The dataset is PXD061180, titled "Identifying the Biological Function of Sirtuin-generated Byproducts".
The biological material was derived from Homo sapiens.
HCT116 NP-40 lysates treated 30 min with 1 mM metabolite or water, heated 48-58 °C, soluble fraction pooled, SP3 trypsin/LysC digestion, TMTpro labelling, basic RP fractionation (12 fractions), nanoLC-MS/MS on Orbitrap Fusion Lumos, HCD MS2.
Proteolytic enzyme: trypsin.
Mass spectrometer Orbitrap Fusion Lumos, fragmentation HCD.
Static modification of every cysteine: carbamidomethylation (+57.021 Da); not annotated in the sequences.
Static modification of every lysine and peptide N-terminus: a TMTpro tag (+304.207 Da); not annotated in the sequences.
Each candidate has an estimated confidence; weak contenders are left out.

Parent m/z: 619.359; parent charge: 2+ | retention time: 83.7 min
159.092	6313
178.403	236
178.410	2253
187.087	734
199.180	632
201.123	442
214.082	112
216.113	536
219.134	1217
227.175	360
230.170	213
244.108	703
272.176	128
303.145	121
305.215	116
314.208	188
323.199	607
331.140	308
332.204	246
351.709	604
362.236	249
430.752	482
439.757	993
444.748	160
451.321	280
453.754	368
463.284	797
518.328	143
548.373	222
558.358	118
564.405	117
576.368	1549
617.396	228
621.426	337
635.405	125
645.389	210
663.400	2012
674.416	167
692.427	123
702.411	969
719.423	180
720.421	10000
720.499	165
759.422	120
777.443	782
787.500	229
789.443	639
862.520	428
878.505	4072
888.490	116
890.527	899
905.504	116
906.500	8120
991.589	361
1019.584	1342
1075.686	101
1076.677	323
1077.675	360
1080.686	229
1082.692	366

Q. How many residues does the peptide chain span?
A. 9 residues long.

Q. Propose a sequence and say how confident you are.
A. GTLSGWILS - 0.99

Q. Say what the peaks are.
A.
ion	m/z
imm W	159.092
internal-IL-CO	199.180
y2-H2O+	201.123
internal-GW-CO	216.113
y2+	219.134
internal-IL	227.175
internal-GW	244.108
tag ion	305.215
y3-H2O+	314.208
internal-SGW	331.140
b1+	362.236
b2+	463.284
a3+	548.373
b3-H2O+	558.358
b3+	576.368
a4+	635.405
b4-H2O+	645.389
b4+	663.400
a5+	692.427
b5-H2O+	702.411
b5+	720.421
a6+	878.505
b6-H2O+	888.490
b6+	906.500
a7+	991.589
b7+	1019.584

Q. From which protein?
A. Calnexin (CANX, P27824), residues 78 to 86.

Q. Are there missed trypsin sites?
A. No, none.